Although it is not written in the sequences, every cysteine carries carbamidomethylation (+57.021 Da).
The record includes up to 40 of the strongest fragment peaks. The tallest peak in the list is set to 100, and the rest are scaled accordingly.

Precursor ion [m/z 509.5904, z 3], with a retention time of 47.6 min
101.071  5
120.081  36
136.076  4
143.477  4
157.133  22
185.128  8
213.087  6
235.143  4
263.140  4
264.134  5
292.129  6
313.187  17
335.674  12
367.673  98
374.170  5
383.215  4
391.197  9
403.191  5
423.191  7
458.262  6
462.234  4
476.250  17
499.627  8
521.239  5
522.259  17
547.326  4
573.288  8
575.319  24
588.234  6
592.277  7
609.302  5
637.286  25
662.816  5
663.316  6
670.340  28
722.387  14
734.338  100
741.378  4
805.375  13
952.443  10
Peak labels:
| m/z | ion |
|---|---|
| 101.071 | immonium Q |
| 120.081 | immonium F |
| 136.076 | immonium Y |
| 157.133 | a2+ |
| 185.128 | b2+ |
| 213.087 | int PD |
| 235.143 | int YV-CO |
| 263.140 | int YV |
| 264.134 | int QY-CO |
| 292.129 | int QY |
| 313.187 | b3+ |
| 335.674 | y6-CH4SO++ |
| 367.673 | y6++ |
| 391.197 | int QYV |
| 403.191 | y7++ |
| 423.191 | y3+ |
| 458.262 | y4-CH4SO+ |
| 476.250 | b4+ |
| 522.259 | y4+ |
| 547.326 | a5+ |
| 573.288 | y5-CH4SO+ |
| 575.319 | b5+ |
| 588.234 | int PDVM[+15.9949]E |
| 637.286 | y5+ |
| 662.816 | y11-H2O++ |
| 663.316 | y11-H2O++ M+1 |
| 670.340 | y6-CH4SO+ |
| 722.387 | b6+ |
| 734.338 | y6+ |
| 741.378 | y7-CH4SO+ |
| 805.375 | y7+ |
| 952.443 | y8+ |
Candidate peptides:
#1 AIQYVFAPDVM[+15.9949]EK: confident
Modifications: oxidation on M11
Elemental formula: C70H107N15O21S
Monoisotopic mass: 1525.7487 Da
Precursor error: +0.5 ppm
Share of listed intensity explained: 93%
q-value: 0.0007
Taxon: Caenorhabditis elegans
Order not shown by the fragments: A1-I2, M11-K13

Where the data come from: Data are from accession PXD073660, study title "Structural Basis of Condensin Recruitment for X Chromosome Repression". Taxonomy: Caenorhabditis elegans. The sample: treatment: BS3 cross-linking; dose: 0.5 mM BS3; extract: in-gel trypsin digest of cross-linked bands. The proteins underwent trypsin digestion. What were the spectra measured on? Orbitrap Ascend.